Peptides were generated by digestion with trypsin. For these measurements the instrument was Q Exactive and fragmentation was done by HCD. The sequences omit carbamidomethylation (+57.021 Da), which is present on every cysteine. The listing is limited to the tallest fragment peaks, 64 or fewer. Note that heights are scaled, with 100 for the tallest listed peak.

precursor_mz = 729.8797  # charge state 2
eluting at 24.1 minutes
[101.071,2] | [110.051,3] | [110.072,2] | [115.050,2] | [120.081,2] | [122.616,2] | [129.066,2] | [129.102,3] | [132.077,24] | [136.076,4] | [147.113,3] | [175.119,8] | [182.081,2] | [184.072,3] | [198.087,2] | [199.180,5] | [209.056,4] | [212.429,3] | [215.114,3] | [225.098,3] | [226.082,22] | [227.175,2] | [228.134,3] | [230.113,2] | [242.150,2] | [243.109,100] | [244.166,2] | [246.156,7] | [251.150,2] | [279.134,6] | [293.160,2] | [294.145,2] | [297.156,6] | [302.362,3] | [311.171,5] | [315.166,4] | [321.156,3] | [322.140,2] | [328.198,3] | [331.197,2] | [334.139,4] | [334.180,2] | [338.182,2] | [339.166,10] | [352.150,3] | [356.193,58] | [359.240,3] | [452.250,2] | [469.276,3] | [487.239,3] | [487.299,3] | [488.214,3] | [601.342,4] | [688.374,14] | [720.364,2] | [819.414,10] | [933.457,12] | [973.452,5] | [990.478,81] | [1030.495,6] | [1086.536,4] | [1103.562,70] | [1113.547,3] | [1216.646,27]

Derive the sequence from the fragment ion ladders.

The precursor sits at m/z 729.8797 with charge 2+, so the neutral mass is 1457.745 Da.

Beginning at water plus a proton (19.018), read the y ions from the C-terminus:
y1 175.119: +156.101 = R
y2 246.156: +71.037 = A
y3 359.240: +113.084 = L/I
y4 487.299: +128.059 = Q
y5 601.342: +114.043 = N
y6 688.374: +87.032 = S
y7 819.414: +131.040 = M
y8 933.457: +114.043 = N
y9 990.478: +57.021 = G
y10 1103.562: +113.084 = L/I
y11 1216.646: +113.084 = L/I
Whole peptide (MH+) minus the last y ion: 242.11 = a mass that would fit N + Q

Stepping through the b ions from the N-terminus, beginning from a proton (1.007):
b2 243.109: +242.102 = a mass that would fit N + Q
b3 356.193: +113.084 = L/I
b4 469.276: +113.083 = L/I

So far the sequence reads {242.102}LLGNMSNQLAR, with masses in place of the unread parts. L stands for leucine or isoleucine, which have the same mass.

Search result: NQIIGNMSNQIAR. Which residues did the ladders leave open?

242.102 Da is NQ, whose residues add up to 242.102.
The peptide's calculated mass is 1457.741 Da.

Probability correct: 99%
Interpreted peaks: 101.07 imm Q, 175.12 y1, 199.18 int. II-CO, 215.11 a2, 225.10 b2-H2O, 226.08 b2-NH3, 227.18 int. II, 242.15 int. QI, 243.11 b2, 246.16 y2, 328.20 a3, 338.18 b3-H2O, 339.17 b3-NH3, 356.19 b3, 359.24 y3, 452.25 b4-NH3, 469.28 b4, 487.30 y4, 601.34 y5, 688.37 y6, 819.41 y7, 933.46 y8, 973.45 y9-NH3, 990.48 y9, 1086.54 y10-NH3, 1103.56 y10, 1216.65 y11